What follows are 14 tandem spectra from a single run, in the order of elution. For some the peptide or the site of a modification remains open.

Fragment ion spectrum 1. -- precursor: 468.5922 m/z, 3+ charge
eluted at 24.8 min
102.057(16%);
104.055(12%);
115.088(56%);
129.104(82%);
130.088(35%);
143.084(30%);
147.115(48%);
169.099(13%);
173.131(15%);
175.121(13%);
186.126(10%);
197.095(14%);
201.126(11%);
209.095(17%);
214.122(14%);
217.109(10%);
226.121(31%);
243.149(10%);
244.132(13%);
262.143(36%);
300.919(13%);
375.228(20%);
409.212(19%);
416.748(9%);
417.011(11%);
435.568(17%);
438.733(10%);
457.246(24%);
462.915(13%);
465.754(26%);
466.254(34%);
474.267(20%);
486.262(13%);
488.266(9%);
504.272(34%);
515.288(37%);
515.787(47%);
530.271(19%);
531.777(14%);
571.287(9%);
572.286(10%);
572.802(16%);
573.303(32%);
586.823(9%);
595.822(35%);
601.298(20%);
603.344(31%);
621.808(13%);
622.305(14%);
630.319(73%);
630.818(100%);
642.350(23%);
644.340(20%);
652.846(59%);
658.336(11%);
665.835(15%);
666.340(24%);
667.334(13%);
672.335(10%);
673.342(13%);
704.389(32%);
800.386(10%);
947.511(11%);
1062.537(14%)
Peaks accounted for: {"147.115": "y1 +K", "262.143": "y2 +D", "375.228": "y3 +L", "504.272": "y4 +E", "603.344": "y5 +V", "704.389": "y6 +T", "416.748": "y7++ +K", "947.511": "y8 +D", "474.267": "y8++", "1062.537": "y9 +D", "531.777": "y9++", "595.822": "y10++ +K", "652.846": "y11++ +N", "435.568": "y11+++", "214.122": "b2 +VN", "457.246": "b4 +KD", "129.104": "y1-H2O", "130.088": "y1-NH3", "244.132": "y2-H2O", "486.262": "y4-H2O", "465.754": "y8-NH3++", "586.823": "y10-H2O++", "644.340": "y11-NH3++", "197.095": "b2-NH3", "186.126": "a2", "462.915": "p-NH3+++", "102.057": "immonium E"}
Proposed peptide: VNKDDKTVELDK (0.99)

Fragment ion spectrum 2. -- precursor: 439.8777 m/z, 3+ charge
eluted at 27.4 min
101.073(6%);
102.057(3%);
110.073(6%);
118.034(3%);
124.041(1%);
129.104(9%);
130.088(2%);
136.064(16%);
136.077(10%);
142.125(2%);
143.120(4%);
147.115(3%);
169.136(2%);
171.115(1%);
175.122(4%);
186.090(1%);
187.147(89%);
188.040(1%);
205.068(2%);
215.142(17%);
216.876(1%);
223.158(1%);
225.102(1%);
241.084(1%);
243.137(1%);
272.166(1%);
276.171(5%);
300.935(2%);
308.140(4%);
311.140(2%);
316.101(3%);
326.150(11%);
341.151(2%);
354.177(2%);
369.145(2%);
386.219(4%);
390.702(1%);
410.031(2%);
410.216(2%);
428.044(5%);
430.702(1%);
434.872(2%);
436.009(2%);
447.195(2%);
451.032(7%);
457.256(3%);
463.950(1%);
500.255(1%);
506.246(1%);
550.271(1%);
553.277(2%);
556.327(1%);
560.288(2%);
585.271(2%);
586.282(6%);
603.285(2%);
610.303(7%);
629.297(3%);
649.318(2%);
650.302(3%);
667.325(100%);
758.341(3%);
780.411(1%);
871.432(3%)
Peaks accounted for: {"147.115": "y1 +K", "500.255": "y4 +DTH", "629.297": "y5 +E", "758.341": "y6 +E", "871.432": "y7 +L", "243.137": "b2 +IE", "447.195": "b4 +GM[+15.9949]", "560.288": "b5 +L", "129.104": "y1-H2O", "130.088": "y1-NH3", "215.142": "a2", "272.166": "a3", "102.057": "immonium E", "110.073": "immonium H"}
Proposed peptide: IEGM[+15.9949]LEEDTHK (0.90)

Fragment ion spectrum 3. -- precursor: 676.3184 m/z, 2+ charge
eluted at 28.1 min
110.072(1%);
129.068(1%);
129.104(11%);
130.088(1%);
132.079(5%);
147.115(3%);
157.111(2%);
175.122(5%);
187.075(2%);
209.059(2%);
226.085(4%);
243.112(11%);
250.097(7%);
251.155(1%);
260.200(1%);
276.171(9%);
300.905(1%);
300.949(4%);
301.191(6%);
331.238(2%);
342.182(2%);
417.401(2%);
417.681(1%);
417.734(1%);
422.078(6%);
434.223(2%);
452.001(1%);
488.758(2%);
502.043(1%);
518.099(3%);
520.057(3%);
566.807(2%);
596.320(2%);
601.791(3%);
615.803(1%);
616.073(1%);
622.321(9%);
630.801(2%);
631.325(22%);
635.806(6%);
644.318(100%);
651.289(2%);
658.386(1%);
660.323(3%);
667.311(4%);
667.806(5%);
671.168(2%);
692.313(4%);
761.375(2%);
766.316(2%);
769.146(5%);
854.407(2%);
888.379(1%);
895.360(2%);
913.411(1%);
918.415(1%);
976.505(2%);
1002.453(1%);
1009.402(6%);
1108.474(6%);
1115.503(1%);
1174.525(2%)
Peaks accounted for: {"175.122": "y1 +R", "434.223": "y3 +MQ", "692.313": "y5 +EE", "660.323": "b5", "918.415": "b7 +EE", "157.111": "y1-H2O", "596.320": "b5-CH4SO", "854.407": "b7-CH4SO", "644.318": "p-CH4SO++", "667.311": "p-H2O++", "667.806": "p-NH3++"}
Proposed peptide: RM[+15.9949]QLDEEMQR (0.90)

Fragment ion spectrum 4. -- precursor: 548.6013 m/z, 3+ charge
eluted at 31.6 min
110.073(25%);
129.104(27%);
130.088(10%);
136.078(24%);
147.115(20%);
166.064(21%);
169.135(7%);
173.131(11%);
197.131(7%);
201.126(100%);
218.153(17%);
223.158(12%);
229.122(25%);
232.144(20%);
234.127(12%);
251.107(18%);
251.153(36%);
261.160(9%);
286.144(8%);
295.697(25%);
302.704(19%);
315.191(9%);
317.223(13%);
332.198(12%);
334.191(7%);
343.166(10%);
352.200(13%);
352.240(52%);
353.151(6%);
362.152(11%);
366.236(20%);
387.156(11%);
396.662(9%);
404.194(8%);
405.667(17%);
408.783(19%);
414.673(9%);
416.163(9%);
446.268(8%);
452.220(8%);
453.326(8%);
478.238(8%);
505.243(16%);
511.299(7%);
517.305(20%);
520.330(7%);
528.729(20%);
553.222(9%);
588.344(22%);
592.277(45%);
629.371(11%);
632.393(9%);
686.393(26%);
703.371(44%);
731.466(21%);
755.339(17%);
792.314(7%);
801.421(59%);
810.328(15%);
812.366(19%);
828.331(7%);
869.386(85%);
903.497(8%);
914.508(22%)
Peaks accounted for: {"147.115": "y1 +K", "218.153": "y2 +A", "317.223": "y3 +V", "446.268": "y4 +E", "517.305": "y5 +A", "588.344": "y6 +A", "703.371": "y7 +D", "903.497": "y9 +SL", "416.163": "b3 +DYH", "553.222": "b4 +H", "828.331": "b7 +STS", "414.673": "b7++", "528.729": "b9++ +LD", "129.104": "y1-H2O", "130.088": "y1-NH3", "201.126": "y2-NH3", "362.152": "b6-H2O++", "810.328": "b7-H2O", "405.667": "b7-H2O++", "251.107": "a2", "387.156": "int(DAAE)", "110.073": "immonium H", "136.078": "immonium Y"}
Proposed peptide: DYHHSTSLDAAEVAK (0.99)
Probable co-eluting peptide: DLGGYSTGDGR, charge 2, m/z 549.25; its peaks: b2 229.122, y2 232.144, b3 286.144, b4 343.166, y4 404.194, y5 505.243, y6 592.277, y7 755.339, y8 812.366, y9 869.386

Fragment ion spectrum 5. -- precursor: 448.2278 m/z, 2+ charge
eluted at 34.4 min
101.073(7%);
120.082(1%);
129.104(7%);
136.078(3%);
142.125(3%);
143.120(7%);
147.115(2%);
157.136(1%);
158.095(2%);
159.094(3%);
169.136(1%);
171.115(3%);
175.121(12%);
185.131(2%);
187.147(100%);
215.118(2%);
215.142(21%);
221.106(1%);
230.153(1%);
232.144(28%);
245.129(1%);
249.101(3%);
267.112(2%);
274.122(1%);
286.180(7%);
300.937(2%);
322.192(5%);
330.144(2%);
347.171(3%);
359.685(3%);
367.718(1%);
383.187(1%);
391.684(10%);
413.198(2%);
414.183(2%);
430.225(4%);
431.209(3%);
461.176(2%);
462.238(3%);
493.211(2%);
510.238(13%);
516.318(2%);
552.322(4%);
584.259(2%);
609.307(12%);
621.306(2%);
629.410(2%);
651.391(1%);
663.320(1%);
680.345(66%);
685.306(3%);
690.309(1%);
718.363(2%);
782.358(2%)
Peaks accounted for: {"175.121": "y1 +R", "322.192": "y2 +F", "584.259": "y4 +M[+15.9949]D", "685.306": "y5 +T", "782.358": "y6 +P", "391.684": "y6++", "158.095": "y1-NH3", "621.306": "y5-CH4SO", "718.363": "y6-CH4SO", "359.685": "y6-CH4SO++", "120.082": "immonium F"}
Proposed peptide: IPTM[+15.9949]DFR (0.90)

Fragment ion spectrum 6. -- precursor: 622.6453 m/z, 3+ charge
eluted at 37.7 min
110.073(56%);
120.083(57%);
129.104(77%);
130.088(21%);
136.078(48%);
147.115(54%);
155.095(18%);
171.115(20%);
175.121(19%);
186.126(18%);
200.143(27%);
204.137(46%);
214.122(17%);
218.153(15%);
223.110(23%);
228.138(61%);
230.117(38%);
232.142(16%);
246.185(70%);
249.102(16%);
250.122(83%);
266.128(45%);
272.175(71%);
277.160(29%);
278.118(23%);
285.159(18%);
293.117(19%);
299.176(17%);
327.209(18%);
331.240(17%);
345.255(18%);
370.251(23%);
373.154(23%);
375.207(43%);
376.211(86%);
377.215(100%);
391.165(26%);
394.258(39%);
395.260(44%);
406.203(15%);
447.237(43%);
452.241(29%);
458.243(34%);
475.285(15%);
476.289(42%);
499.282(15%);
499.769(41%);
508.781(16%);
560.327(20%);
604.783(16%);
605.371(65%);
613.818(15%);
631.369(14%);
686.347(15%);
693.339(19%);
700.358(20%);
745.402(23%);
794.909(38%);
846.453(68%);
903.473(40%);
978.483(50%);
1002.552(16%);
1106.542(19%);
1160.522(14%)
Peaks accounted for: {"147.115": "y1 +K", "204.137": "y2 +G", "693.339": "y6", "903.473": "y8 +PL", "452.241": "y8++", "508.781": "y9++ +I", "794.909": "y14++", "278.118": "b2 +NY", "129.104": "y1-H2O", "130.088": "y1-NH3", "186.126": "y2-H2O", "250.122": "a2", "136.078": "immonium Y"}
Proposed peptide: NYAEEKDIPLKDMDGK (0.90)
Probable co-eluting peptide: LGAGVTNAIGTGGR, charge 2, m/z 622.35; its peaks: b2 171.115, y1 175.121, y2 232.142, b4 299.176, y5 447.237, y8 745.402, y9 846.453, y11 1002.552

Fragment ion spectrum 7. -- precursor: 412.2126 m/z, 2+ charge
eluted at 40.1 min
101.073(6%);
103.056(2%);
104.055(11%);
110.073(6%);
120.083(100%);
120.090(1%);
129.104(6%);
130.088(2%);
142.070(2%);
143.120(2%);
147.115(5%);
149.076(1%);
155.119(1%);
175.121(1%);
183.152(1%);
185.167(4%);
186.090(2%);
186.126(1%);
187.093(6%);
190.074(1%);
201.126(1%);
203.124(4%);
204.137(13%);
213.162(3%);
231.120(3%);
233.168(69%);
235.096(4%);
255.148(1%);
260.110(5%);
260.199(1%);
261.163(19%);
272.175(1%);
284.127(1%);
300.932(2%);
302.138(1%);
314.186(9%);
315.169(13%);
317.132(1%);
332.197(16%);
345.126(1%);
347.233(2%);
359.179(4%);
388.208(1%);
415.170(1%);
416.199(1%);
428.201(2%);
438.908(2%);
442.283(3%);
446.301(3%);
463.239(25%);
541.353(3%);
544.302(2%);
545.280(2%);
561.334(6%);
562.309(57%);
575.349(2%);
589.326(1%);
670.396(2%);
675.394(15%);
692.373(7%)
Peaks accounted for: {"147.115": "y1 +K", "260.199": "y2 +I", "347.233": "y3 +S", "446.301": "y4 +V", "561.334": "y5 +D", "692.373": "y6 +M", "129.104": "y1-H2O", "130.088": "y1-NH3", "544.302": "y5-NH3", "235.096": "a2", "104.055": "immonium M"}
Proposed peptide: MMDVSIK (0.90)

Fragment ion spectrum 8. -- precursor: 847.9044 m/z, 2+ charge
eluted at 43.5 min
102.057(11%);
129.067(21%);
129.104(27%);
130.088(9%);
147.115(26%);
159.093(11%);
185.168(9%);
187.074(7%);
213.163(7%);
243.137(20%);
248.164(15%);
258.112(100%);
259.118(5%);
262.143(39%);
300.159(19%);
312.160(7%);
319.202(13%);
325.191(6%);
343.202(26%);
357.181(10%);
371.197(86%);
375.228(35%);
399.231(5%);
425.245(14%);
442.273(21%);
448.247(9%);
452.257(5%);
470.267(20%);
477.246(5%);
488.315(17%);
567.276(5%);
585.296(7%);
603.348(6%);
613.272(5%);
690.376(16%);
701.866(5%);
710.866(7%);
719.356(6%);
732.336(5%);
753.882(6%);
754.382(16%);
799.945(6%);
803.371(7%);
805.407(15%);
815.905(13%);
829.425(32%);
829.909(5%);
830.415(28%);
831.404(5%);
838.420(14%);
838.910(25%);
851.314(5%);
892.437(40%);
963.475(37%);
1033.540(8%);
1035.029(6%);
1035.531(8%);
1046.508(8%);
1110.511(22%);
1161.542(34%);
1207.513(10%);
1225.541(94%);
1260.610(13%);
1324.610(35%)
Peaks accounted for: {"147.115": "y1 +K", "262.143": "y2 +D", "375.228": "y3 +I", "488.315": "y4 +I", "603.348": "y5 +D", "690.376": "y6 +S", "805.407": "y7 +D", "892.437": "y8 +S", "963.475": "y9 +A", "1110.511": "y10 +M[+15.9949]", "1225.541": "y11 +D", "613.272": "y11++", "1324.610": "y12 +V", "719.356": "y13++ +L", "129.067": "b2 +AG", "258.112": "b3 +E", "371.197": "b4 +L", "470.267": "b5 +V", "585.296": "b6 +D", "732.336": "b7 +M[+15.9949]", "803.371": "b8 +A", "129.104": "y1-H2O", "130.088": "y1-NH3", "1046.508": "y10-CH4SO", "1161.542": "y11-CH4SO", "1260.610": "y12-CH4SO", "452.257": "b5-H2O", "343.202": "a4", "442.273": "a5", "815.905": "p-CH4SO++", "185.168": "int(LV-CO)", "187.074": "int(GE)", "213.163": "int(LV)", "243.137": "int(EL)", "300.159": "int(GEL)", "399.231": "int(GELV)", "102.057": "immonium E"}
Proposed peptide: AGELVDM[+15.9949]ASDSDIIDK (0.99)

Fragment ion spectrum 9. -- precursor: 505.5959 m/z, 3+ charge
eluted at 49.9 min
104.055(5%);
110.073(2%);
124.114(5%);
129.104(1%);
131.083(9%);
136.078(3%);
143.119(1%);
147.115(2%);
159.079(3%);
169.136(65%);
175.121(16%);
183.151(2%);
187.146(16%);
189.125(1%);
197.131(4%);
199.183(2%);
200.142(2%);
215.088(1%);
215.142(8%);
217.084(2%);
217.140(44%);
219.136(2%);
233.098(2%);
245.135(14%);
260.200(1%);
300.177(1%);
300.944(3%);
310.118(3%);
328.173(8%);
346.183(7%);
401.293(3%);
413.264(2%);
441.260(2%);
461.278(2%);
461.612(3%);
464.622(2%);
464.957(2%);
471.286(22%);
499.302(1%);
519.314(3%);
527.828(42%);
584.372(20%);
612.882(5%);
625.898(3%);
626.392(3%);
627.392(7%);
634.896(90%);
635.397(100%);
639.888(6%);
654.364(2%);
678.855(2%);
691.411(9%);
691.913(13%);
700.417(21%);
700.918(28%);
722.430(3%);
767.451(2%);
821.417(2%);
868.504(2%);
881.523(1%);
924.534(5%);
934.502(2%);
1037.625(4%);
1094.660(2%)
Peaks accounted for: {"147.115": "y1 +K", "260.200": "y2 +I", "821.417": "y7", "934.502": "y8 +L", "678.855": "y12++", "159.079": "b2 +SA", "129.104": "y1-H2O", "471.286": "y4-NH3", "131.083": "a2", "104.055": "immonium M", "110.073": "immonium H"}
Proposed peptide: SAGDHLLDSMEVIK (0.90)

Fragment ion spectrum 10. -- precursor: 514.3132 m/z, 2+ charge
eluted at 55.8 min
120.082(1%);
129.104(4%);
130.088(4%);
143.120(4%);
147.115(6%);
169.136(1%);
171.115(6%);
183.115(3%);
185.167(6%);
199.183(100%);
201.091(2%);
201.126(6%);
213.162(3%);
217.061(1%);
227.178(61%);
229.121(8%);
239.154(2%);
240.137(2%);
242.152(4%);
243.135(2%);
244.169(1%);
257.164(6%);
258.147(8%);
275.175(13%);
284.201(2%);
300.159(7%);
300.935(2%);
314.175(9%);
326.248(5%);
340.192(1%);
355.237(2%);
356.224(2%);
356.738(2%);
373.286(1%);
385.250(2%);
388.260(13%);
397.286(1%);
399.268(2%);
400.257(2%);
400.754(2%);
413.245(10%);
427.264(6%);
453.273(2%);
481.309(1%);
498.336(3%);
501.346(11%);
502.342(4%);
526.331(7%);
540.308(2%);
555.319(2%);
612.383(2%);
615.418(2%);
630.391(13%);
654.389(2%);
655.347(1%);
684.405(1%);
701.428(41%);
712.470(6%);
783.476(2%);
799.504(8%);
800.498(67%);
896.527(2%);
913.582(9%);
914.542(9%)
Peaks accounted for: {"147.115": "y1 +K", "373.286": "y3 +LI", "615.418": "y5 +LE", "712.470": "y6 +P", "356.738": "y6++", "799.504": "y7 +S", "400.257": "y7++", "229.121": "b2 +ID", "129.104": "y1-H2O", "130.088": "y1-NH3", "896.527": "y8-H2O", "201.126": "a2"}
Proposed peptide: IDSPLELIK (0.90)
Probable co-eluting peptide: LLVAELLQK, charge 2, m/z 513.84; its peaks: b2 227.178, y2 275.175, b3 326.248, y3 388.260, b4 397.286, y4 501.346, b5 526.331, y5 630.391, y6 701.428, y7 800.498, y8 913.582

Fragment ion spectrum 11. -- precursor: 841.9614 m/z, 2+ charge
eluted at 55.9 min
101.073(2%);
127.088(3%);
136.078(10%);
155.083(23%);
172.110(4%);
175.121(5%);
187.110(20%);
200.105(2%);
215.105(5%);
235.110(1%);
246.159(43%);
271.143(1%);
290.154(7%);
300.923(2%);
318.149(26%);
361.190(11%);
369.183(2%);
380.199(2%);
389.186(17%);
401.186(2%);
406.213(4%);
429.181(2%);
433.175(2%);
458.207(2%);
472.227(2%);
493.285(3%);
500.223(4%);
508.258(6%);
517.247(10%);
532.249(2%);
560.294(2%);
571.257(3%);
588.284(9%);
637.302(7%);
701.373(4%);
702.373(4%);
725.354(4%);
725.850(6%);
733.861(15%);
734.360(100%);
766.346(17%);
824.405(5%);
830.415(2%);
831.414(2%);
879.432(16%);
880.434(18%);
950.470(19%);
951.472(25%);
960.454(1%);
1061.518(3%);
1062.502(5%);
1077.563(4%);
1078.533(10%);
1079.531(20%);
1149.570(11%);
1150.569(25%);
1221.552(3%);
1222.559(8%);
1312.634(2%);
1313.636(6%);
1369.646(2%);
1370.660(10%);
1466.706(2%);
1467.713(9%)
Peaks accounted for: {"1077.563": "y9", "380.199": "b3 +ELH", "493.285": "b4 +L", "136.078": "immonium Y"}
Proposed peptide: ELHLIPEIGLEEYK (0.60)

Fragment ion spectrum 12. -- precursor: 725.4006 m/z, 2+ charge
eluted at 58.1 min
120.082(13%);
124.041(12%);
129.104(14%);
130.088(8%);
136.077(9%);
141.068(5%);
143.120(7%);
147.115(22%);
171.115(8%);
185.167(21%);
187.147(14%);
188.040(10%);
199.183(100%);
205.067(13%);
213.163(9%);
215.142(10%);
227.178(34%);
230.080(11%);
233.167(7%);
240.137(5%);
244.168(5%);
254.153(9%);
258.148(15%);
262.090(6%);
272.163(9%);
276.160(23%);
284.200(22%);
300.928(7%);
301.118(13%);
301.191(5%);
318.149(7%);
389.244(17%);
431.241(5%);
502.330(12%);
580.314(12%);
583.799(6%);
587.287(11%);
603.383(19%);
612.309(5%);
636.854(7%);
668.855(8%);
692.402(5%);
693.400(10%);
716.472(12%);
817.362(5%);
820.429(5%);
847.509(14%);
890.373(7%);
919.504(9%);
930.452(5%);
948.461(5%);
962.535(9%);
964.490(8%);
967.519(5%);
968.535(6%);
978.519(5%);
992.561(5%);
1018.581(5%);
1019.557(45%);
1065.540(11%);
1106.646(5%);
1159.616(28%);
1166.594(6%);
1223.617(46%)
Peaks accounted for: {"147.115": "y1 +K", "276.160": "y2 +E", "389.244": "y3 +I", "502.330": "y4 +L", "603.383": "y5 +T", "847.509": "y7 +ML", "962.535": "y8 +D", "1019.557": "y9 +G", "1166.594": "y10 +M[+15.9949]", "583.799": "y10++", "1223.617": "y11 +G", "612.309": "y11++", "668.855": "y12++ +L", "227.178": "b2 +IL", "284.200": "b3 +G", "431.241": "b4 +M[+15.9949]", "948.461": "b9", "129.104": "y1-H2O", "130.088": "y1-NH3", "258.148": "y2-H2O", "1159.616": "y11-CH4SO", "580.314": "y11-CH4SO++", "636.854": "y12-CH4SO++", "930.452": "b9-H2O", "199.183": "a2", "693.400": "p-CH4SO++", "143.120": "int(LG-CO)", "171.115": "int(LG)", "187.147": "int(LT-CO)", "205.067": "int(GM[+15.9949])", "215.142": "int(LT)", "262.090": "int(GM[+15.9949]G)"}
Proposed peptide: ILGM[+15.9949]GDMLTLIEK (0.99)

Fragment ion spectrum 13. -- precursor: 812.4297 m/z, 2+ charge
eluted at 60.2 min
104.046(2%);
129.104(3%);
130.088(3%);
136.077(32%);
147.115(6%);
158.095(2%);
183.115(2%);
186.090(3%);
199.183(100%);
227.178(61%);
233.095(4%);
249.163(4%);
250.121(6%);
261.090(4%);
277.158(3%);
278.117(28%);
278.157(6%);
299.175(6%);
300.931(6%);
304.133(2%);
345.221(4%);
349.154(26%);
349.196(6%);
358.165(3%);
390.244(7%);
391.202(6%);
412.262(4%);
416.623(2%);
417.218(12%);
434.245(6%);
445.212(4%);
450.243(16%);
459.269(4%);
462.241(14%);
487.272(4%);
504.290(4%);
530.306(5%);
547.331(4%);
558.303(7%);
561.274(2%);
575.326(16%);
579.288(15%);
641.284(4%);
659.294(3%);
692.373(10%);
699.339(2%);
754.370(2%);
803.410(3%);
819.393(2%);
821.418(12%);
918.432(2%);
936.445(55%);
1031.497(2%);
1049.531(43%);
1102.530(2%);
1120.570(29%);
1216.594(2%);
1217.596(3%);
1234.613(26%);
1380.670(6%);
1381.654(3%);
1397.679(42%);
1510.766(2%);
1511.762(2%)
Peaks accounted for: {"147.115": "y1 +K", "278.157": "y2 +M", "349.196": "y3 +A", "450.243": "y4 +T", "579.288": "y5 +E", "692.373": "y6 +I", "821.418": "y7 +E", "936.445": "y8 +D", "1049.531": "y9 +I", "1120.570": "y10 +A", "1234.613": "y11 +N", "1397.679": "y12 +Y", "699.339": "y12++", "1510.766": "y13 +I", "227.178": "b2 +II", "390.244": "b3 +Y", "504.290": "b4 +N", "575.326": "b5 +A", "129.104": "y1-H2O", "130.088": "y1-NH3", "561.274": "y5-H2O", "918.432": "y8-H2O", "1216.594": "y11-H2O", "1217.596": "y11-NH3", "558.303": "b5-NH3", "199.183": "a2", "547.331": "a5", "158.095": "int(NA-CO)", "186.090": "int(NA)", "249.163": "int(IY-CO)", "250.121": "int(YN-CO)", "277.158": "int(IY)", "278.117": "int(YN)", "299.175": "int(NAI)", "349.154": "int(YNA)", "358.165": "int(IDE)", "391.202": "int(IYN)", "462.241": "int(IYNA)", "136.077": "immonium Y", "1511.762": "y13 isotope"}
Proposed peptide: IIYNAIDEIETAMK (0.99)

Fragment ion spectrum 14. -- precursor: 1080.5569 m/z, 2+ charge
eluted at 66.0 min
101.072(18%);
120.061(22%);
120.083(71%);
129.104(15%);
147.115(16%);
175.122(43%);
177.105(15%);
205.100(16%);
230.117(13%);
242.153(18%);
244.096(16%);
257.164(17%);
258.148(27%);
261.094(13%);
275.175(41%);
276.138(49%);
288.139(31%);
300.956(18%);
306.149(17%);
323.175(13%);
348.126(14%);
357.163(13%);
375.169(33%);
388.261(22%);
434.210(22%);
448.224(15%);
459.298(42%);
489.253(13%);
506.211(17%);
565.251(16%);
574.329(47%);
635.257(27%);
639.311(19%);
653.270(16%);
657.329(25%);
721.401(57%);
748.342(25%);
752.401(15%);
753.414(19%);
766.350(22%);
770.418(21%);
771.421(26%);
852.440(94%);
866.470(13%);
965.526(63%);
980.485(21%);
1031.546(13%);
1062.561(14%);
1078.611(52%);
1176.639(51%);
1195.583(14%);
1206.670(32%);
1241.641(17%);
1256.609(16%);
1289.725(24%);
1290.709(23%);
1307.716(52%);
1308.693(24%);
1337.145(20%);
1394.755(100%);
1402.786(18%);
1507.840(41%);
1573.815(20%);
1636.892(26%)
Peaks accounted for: {"147.115": "y1 +K", "275.175": "y2 +Q", "388.261": "y3 +I", "459.298": "y4 +A", "574.329": "y5 +D", "721.401": "y6 +F", "852.440": "y7 +M", "965.526": "y8 +L", "1078.611": "y9 +L", "1206.670": "y10 +Q", "1307.716": "y11 +T", "1394.755": "y12 +S", "1507.840": "y13 +L", "1636.892": "y14 +E", "205.100": "b2 +GF", "306.149": "b3 +T", "653.270": "b6 +SME", "766.350": "b7 +L", "1195.583": "b11", "129.104": "y1-H2O", "257.164": "y2-H2O", "258.148": "y2-NH3", "288.139": "b3-H2O", "375.169": "b4-H2O", "506.211": "b5-H2O", "635.257": "b6-H2O", "748.342": "b7-H2O", "177.105": "a2", "230.117": "int(TQ)", "242.153": "int(QL)", "261.094": "int(ME)", "348.126": "int(SME)", "101.072": "immonium Q", "120.083": "immonium F"}
Proposed peptide: GFTSMELSTQLLMFDAIQK (0.99)

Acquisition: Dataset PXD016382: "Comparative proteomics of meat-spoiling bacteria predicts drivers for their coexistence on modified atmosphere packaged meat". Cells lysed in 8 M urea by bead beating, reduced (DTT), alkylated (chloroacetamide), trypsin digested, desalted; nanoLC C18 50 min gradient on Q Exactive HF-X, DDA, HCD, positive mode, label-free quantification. Sample conditions: material: bacterial cells; medium: meat simulation medium; time: exponential growth phase. Digestion was done with trypsin. Note that the data were acquired on Q Exactive HF-X with HCD fragmentation.